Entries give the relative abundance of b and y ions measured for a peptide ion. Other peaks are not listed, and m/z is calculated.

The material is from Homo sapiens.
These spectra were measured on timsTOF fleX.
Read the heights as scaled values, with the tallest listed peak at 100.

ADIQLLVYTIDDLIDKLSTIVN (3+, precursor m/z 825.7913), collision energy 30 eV
1172.156 <100> (b21++)
1015.556 <70> (b18++)
1002.583 <12> (y9+)
916.514 <54> (b8+)
915.498 <44> (b16++)
889.499 <62> (y8+)
774.472 <82> (y7+)
753.451 <50> (b7+)
654.382 <75> (b6+)
646.377 <51> (y6+)
541.298 <44> (b5+)
428.214 <59> (b4+)
232.129 <49> (y2+)

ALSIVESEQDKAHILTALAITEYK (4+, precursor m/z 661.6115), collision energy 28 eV
1130.097 <62> (y20++)
1122.641 <25> (y10+)
1016.042 <53> (y18++)
1009.556 <58> (y9+)
996.044 <75> (b19++)
960.525 <23> (b18++)
908.004 <94> (y16++)
903.983 <44> (b17++)
868.465 <100> (b16++)
843.975 <98> (y15++)
837.472 <80> (y7+)
724.388 <64> (y6+)
653.350 <65> (y5+)
561.824 <58> (y10++)
540.266 <60> (y4+)
439.219 <96> (y3+)

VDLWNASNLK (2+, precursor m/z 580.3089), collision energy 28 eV
1060.542 <37> (y9+)
945.515 <10> (y8+)
900.421 <84> (b8+)
832.431 <78> (y7+)
646.352 <100> (y6+)
628.309 <64> (b5+)
532.309 <51> (y5+)
461.272 <93> (y4+)

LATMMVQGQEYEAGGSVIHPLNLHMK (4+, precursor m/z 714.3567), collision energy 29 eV
1402.762 <22> (y13+)
1154.081 <12> (y21++)
1104.547 <22> (y20++)
1089.507 <12> (b10+)
1040.518 <67> (y19++)
1012.007 <25> (y18++)
989.535 <19> (y8+)
960.464 <17> (b9+)
947.978 <22> (y17++)
883.456 <55> (y16++)
852.476 <34> (y7+)
832.406 <23> (b8+)
801.925 <45> (y15++)
775.384 <18> (b7+)
737.403 <67> (y14++)
701.885 <100> (y13++)
673.374 <34> (y12++)
647.326 <18> (b6+)
644.863 <33> (y11++)
601.347 <24> (y10++)
548.257 <18> (b5+)
528.296 <18> (y4+)
495.271 <41> (y8++)
417.217 <18> (b4+)
415.212 <25> (y3+)
286.176 <21> (b3+)

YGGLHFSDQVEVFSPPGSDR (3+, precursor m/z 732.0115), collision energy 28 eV
1566.722 <14> (b14+)
1479.690 <23> (b13+)
1332.622 <7> (b12+)
1233.553 <10> (b11+)
1189.585 <28> (y11+)
1090.516 <38> (y10+)
1010.458 <12> (b19++)
1005.442 <11> (b9+)
961.474 <29> (y9+)
862.405 <51> (y8+)
832.391 <36> (b15++)
783.865 <34> (b14++)
762.357 <24> (b7+)
760.355 <44> (y14++)
740.349 <33> (b13++)
715.337 <100> (y7+)
675.325 <18> (b6+)
666.815 <39> (b12++)
628.305 <88> (y6+)
617.280 <70> (b11++)
552.759 <43> (b10++)
531.252 <32> (y5+)
434.199 <33> (y4+)
377.178 <20> (y3+)
314.656 <50> (y6++)

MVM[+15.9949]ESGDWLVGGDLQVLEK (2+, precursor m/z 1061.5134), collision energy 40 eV
1615.833 <89> (y15+)
1170.673 <78> (y11+)
1164.506 <24> (b10+)
958.520 <46> (y9+)
729.451 <96> (y6+)
389.239 <100> (y3+)

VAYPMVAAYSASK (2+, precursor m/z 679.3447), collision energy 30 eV
1024.513 <92> (y10+)
927.460 <25> (y9+)
796.420 <22> (y8+)
697.352 <52> (y7+)
562.269 <75> (b5+)
555.277 <100> (y5+)
431.229 <26> (b4+)
392.214 <62> (y4+)
334.176 <84> (b3+)

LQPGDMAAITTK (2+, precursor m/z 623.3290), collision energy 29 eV
1004.508 <100> (y10+)
907.455 <45> (y9+)
850.434 <58> (y8+)
604.366 <44> (y6+)
533.329 <69> (y5+)
462.292 <41> (y4+)

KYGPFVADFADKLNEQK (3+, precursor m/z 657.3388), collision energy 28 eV
1377.701 <21> (y12+)
1207.595 <21> (y10+)
921.457 <94> (y16++)
878.441 <92> (b8+)
874.463 <29> (y7+)
848.422 <84> (b15++)
839.925 <100> (y15++)
759.436 <35> (y6+)
692.377 <51> (b6+)
631.341 <73> (y5+)
604.301 <81> (y10++)

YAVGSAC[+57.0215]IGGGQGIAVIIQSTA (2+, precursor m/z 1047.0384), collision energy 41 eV
1574.800 <8> (b17+)
1461.715 <8> (b16+)
1362.647 <34> (b15+)
1291.610 <56> (b14+)
1214.674 <57> (y13+)
1121.504 <23> (b12+)
993.446 <58> (b11+)
936.424 <36> (b10+)
915.551 <22> (y9+)
879.403 <17> (b9+)
822.381 <51> (b8+)
802.467 <66> (y8+)
731.430 <64> (y7+)
709.297 <47> (b7+)
632.361 <43> (y6+)
549.267 <48> (b6+)
519.277 <100> (y5+)
478.230 <9> (b5+)
406.193 <26> (y4+)

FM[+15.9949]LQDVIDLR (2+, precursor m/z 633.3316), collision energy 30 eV
1118.587 <5> (y9+)
978.460 <5> (b8+)
971.552 <100> (y8+)
863.433 <13> (b7+)
858.468 <75> (y7+)
750.349 <27> (b6+)
730.409 <60> (y6+)
651.281 <18> (b5+)
615.382 <27> (y5+)
536.254 <15> (b4+)
516.314 <35> (y4+)
408.195 <34> (b3+)
403.230 <22> (y3+)
295.111 <72> (b2+)
288.203 <28> (y2+)

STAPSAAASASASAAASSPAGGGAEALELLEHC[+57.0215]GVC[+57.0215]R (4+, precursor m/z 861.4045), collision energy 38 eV
1121.023 <47> (y22++)
1085.504 <78> (y21++)
1041.988 <30> (y20++)
1030.456 <38> (y8+)
998.472 <59> (y19++)
949.946 <100> (y18++)
917.372 <56> (y7+)
902.421 <14> (b11+)
793.377 <34> (y13++)
657.320 <89> (b8+)
586.283 <56> (b7+)
572.273 <57> (y9++)
444.209 <75> (b5+)